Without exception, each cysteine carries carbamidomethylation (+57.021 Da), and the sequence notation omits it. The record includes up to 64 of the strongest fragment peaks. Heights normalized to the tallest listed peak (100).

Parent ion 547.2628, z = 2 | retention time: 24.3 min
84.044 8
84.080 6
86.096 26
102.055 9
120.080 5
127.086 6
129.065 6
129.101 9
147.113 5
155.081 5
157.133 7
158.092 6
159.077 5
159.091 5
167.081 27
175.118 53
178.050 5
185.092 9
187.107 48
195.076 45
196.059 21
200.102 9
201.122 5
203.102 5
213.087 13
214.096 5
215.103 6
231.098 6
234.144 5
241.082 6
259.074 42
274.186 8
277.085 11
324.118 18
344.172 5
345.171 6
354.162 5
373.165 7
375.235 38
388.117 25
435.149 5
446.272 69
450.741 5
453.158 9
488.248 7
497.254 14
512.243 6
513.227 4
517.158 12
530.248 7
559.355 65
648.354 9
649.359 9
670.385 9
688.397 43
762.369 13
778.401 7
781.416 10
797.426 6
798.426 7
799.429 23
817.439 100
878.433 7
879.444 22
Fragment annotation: y1 +R (175.118), y2 +V (274.186), y3 +T (375.235), y4 +A (446.272), y5 +L (559.355), y6 +E (688.397), y7 +E (817.439), b2 +EM[Oxidation] (277.085), y1-NH3 (158.092), y6-H2O (670.385), y7-H2O (799.429), b2-CH4SO (213.087), b2-H2O (259.074), b3-H2O (388.117), b4-H2O (517.158), a1 (102.055), TV internal (201.122), imm(E-H2O) (84.044), imm(L/I) (86.096)
Proposed peptide: EM[Oxidation]EELATVR (99%)
Precursor mass error: -1.0 ppm
Intensity explained: 56%
Backbone bonds with an ion: 7 of 8
Protein match: ATPase, AAA family protein (TGME49_234420, A0A125YNK2)
Residues: 78-86
Taxon: Toxoplasma gondii
Order not shown by the fragments: E1-M2

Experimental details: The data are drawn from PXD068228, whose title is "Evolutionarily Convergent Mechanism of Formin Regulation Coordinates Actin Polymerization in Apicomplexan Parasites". Source organism: Toxoplasma gondii ME49. The sample: strain: ME49; extract: in-gel tryptic digest. Peptides were generated by digestion with trypsin. Mass spectrometer used: Orbitrap Eclipse.